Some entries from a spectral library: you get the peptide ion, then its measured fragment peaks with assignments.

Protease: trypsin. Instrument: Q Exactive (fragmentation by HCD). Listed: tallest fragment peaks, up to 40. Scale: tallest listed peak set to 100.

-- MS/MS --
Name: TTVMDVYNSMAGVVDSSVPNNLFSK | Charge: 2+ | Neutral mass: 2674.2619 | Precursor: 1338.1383
Ion m/z;Int. [%];label
185.0917;11;b2-H2O
230.1133;11;
234.1447;11;y2
251.0685;9;
263.1380;9;internal VY
284.1603;23;b3-H2O
325.1864;7;
326.1413;7;
346.1421;19;internal VMD
381.2134;17;y3
439.2269;9;internal PNNL
494.2989;9;y4
530.2265;16;b5-H2O
548.2376;17;b5
554.2968;7;
587.2866;8;
608.3431;14;y5
611.2845;9;
629.2997;16;b6-H2O
647.3063;8;b6
802.3973;11;
819.4354;84;y7
820.4241;100;
919.5056;10;
1006.5419;7;
1092.5649;10;y10
1093.5571;12;
1134.6218;10;
1207.5897;11;y11
1208.5841;14;y11 isotope
1306.6675;12;y12
1307.6547;17;
1462.7505;11;y14
1463.7415;18;y14 isotope
1533.7921;10;y15
1534.7838;15;y15 isotope
1752.8523;8;
1866.8970;9;
2029.9744;9;
2047.1261;20;
P(correct): 99%